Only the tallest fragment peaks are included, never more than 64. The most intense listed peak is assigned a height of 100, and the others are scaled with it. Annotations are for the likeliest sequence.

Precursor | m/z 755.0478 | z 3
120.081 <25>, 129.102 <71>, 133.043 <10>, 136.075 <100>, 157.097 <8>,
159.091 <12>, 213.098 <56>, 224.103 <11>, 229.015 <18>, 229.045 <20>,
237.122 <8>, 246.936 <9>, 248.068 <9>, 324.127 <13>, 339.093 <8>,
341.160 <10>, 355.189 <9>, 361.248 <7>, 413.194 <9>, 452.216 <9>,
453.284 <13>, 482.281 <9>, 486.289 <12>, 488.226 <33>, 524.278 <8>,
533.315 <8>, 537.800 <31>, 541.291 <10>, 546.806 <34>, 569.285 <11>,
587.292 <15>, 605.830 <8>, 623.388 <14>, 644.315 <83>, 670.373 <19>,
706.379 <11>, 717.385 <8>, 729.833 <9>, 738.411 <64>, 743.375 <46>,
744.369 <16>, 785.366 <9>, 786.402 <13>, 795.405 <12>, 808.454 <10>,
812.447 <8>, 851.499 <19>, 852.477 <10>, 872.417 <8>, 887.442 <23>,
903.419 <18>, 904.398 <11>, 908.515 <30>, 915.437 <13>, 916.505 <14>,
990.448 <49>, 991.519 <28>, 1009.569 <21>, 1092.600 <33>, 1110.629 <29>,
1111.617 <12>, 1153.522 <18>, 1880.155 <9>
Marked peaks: {"y2": 213.098, "y3": 341.160, "y4": 488.226, "y5": 587.292, "y6": 644.315, "y7": 743.375, "y8": 903.419, "y8++": 452.216, "y9": 990.448, "y10": 1153.522, "b5": 453.284, "b7": 623.388, "b8": 738.411, "b9": 851.499, "b10": 908.515, "b11": 1009.569, "b12": 1110.629, "y3-NH3": 324.127, "b12-H2O": 1092.600, "b12-H2O++": 546.806, "int. VG-CO": 129.102, "int. VG": 157.097, "int. SC[Carbamidomethyl]": 248.068, "int. FQH": 413.194, "imm F": 120.081, "imm C(cam)": 133.043, "imm Y": 136.075}
Rank 1: KGPAVGIDLGTTYSC[Carbamidomethyl]VGVFQHG (confidence 0.90)
Mods: carbamidomethylation on C15
Calculated monoisotopic mass: 2262.1103 Da
Mass error: +5.0 ppm
Protein: Heat shock cognate 71 kDa protein (HSPA8, P11142)
Taxon: Homo sapiens
Precursor neutral mass: 2262.122 Da

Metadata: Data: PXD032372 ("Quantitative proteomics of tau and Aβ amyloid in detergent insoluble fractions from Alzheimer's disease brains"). The sample was taken from Homo sapiens. Sample conditions: material: frontal cortex; clinical group: Alzheimer's disease. Peptides were produced with Lys-N as the protease. Instrument and fragmentation method: Orbitrap Eclipse, HCD.